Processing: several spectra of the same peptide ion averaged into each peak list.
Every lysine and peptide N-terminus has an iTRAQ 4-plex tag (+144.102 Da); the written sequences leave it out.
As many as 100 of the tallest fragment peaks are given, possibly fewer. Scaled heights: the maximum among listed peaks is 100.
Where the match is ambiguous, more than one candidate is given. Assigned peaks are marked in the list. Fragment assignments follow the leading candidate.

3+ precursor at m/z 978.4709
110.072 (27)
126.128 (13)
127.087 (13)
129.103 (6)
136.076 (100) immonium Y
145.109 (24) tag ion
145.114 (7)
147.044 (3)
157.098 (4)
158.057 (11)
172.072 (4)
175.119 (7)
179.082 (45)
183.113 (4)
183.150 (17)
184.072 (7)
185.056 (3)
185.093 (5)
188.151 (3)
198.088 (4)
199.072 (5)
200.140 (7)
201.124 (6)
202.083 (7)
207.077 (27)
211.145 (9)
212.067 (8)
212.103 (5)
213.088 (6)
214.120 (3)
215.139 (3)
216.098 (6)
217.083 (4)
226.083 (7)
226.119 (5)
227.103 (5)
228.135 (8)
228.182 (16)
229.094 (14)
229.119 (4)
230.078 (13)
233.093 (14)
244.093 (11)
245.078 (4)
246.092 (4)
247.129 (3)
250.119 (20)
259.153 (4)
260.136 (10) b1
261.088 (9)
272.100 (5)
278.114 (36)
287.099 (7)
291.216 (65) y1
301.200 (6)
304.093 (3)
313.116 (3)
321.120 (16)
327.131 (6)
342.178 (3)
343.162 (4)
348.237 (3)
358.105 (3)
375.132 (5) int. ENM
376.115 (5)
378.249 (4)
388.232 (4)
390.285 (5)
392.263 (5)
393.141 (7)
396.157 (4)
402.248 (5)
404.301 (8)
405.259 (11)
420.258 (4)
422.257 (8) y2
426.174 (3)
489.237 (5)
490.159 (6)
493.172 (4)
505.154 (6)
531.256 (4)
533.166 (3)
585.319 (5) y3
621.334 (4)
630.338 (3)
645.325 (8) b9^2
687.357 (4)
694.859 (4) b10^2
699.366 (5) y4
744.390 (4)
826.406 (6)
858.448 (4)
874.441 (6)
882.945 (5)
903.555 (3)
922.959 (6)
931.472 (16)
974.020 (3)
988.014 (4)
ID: DVNNNDKSNVTEELENMNYMK
Confidence: high
Modified residues: only the fixed ones
Monoisotopic mass: 2932.3908 Da
Bonds covered: 7 of 20
Order taken from the database: V2-N9, T11-M17

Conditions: Sampled organism(s): Plasmodium falciparum. Ions fragmented via HCD.